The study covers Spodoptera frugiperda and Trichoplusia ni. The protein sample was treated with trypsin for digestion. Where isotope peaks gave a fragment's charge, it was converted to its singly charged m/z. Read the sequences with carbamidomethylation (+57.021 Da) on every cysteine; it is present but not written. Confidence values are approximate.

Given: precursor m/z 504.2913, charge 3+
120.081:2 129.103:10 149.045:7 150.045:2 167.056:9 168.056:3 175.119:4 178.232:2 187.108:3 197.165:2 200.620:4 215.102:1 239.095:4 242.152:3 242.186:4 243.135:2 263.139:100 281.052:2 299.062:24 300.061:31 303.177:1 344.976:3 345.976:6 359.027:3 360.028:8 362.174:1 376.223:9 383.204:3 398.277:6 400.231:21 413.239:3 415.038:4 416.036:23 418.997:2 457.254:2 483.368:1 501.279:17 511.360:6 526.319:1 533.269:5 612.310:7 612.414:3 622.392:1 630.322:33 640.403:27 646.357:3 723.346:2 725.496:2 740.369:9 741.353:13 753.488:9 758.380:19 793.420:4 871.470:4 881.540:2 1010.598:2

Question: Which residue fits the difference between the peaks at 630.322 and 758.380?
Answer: With a residue mass of 128.059, glutamine (Q) matches the gap of 128.058.

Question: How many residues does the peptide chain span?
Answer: 13 residues.

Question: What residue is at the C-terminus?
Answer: Arginine, R.

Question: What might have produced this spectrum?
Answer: {"KVAVLELQETPQR": 0.99}

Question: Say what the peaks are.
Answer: 175.119 y1 | 200.620 y3 2+ | 303.177 y2 | 383.204 y3-NH3 | 398.277 b4 | 400.231 y3 | 413.239 int AVLE | 483.368 a5 | 501.279 y4 | 511.360 b5 | 612.310 y5-H2O | 622.392 b6-H2O | 630.322 y5 | 640.403 b6 | 725.496 a7 | 740.369 y6-H2O | 741.353 y6-NH3 | 753.488 b7 | 758.380 y6 | 871.470 y7 | 881.540 b8 | 1010.598 b9

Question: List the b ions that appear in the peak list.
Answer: b4, b5, b6, b7, b8 and b9.

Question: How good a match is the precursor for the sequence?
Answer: Taking 504.2911 as the calculated m/z, the error equals +0.4 ppm.

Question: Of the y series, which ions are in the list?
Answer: y1, y2, y3, y4, y5, y6 and y7.